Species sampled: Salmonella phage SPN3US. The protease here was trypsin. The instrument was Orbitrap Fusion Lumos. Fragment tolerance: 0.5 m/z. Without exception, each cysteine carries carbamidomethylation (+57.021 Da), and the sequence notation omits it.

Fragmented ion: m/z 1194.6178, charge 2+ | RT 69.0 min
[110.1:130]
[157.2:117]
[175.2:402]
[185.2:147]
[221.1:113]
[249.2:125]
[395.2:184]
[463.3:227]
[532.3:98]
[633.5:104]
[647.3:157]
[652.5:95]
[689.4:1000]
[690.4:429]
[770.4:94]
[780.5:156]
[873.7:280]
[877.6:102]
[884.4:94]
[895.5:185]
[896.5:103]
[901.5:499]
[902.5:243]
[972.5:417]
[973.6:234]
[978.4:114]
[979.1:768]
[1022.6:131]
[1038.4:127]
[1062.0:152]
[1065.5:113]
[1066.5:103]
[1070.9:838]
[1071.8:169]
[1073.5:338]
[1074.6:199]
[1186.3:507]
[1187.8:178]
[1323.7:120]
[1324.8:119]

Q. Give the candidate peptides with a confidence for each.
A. FTPSPLHDGLHLTAPDGSSALVR
Probability: 99%

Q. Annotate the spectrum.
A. 175.2 -> y1, 689.4 -> y7, 901.5 -> y9, 972.5 -> y10, 1073.5 -> y11, 1323.7 -> y13, 873.7 -> y17²⁺, 978.4 -> y19²⁺, 1070.9 -> y21²⁺, 249.2 -> b2, 780.5 -> b7, 895.5 -> b8, 1065.5 -> b10, 157.2 -> y1-H2O, 884.4 -> y9-NH3, 877.6 -> b8-H2O, 221.1 -> a2, 110.1 -> H immonium, 690.4 -> y7 M+1, 896.5 -> b8 M+1, 902.5 -> y9 M+1, 973.6 -> y10 M+1, 1074.6 -> y11 M+1, 1324.8 -> y13 M+1